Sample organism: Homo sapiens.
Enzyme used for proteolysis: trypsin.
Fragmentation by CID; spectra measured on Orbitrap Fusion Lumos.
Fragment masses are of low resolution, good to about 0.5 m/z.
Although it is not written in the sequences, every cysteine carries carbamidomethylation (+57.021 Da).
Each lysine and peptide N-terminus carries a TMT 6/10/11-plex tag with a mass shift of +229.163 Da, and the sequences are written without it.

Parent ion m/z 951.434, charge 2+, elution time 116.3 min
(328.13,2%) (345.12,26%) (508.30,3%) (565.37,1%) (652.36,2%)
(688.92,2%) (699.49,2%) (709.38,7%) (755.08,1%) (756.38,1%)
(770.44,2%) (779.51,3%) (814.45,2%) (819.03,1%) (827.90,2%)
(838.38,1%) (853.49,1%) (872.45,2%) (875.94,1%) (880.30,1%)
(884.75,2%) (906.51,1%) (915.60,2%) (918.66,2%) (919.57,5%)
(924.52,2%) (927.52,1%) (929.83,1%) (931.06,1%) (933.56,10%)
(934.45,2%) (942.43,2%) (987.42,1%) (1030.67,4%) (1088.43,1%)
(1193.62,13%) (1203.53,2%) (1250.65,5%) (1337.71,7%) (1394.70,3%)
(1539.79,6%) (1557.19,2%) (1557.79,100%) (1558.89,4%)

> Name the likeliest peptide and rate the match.
LQDLDTDYGSGYPND (0.99)

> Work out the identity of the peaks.
1557.79 [b12]; 345.12 [y3]; 1193.62 [b8]; 709.38 [y7]; 1337.71 [b10]; 1539.79 [b12-18]; 1250.65 [b9]; 1030.67 [b7]; 1558.89 [b12 iso1]; 1394.70 [b11]; 508.30 [y4]; 915.60 [b6]; 872.45 [y8]; 328.13 [y3-17]; 699.49 [b4]; 814.45 [b5]; 652.36 [y6]

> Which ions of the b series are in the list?
b4, b5, b6, b7, b8, b9, b10, b11 and b12.

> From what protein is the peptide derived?
Ribonuclease H2 subunit A (RNASEH2A, O75792), residues 199 to 213.